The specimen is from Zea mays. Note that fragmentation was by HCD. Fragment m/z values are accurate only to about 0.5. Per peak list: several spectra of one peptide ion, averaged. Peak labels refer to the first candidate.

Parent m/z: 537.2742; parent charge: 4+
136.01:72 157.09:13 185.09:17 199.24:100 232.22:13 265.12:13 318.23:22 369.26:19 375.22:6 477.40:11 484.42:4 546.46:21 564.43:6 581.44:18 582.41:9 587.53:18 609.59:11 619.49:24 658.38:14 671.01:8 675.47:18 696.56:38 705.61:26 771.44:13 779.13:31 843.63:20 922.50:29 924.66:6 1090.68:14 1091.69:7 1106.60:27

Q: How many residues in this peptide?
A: 19 residues.

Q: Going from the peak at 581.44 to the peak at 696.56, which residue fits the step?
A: The gap equals 115.12 and corresponds to aspartate (D), which has a residue mass of 115.03.

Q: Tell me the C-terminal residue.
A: Arginine (R).

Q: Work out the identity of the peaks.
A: 232.22 [y2] | 369.26 [y3] | 185.09 [y3 2+] | 581.44 [y5] | 696.56 [y6] | 1090.68 [y10] | 619.49 [y11 2+] | 705.61 [y13 2+] | 779.13 [y14 2+] | 843.63 [y15 2+] | 658.38 [b18 3+] | 157.09 [y1-H2O] | 564.43 [y5-NH3] | 199.24 [a2] | 136.01 [Imm-Y] | 1091.69 [y10 iso1]

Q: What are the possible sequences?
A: ILAYEFATM(+15.99)GSLHDVLHGR - 99%

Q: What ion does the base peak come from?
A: m/z 199.24 is due to a2, that is, the first 2 residues (IL), charge 1+, minus CO.

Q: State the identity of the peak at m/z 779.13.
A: m/z 779.13 = y14 2+; the last 14 residues (FATMGSLHDVLHGR), charge 2+.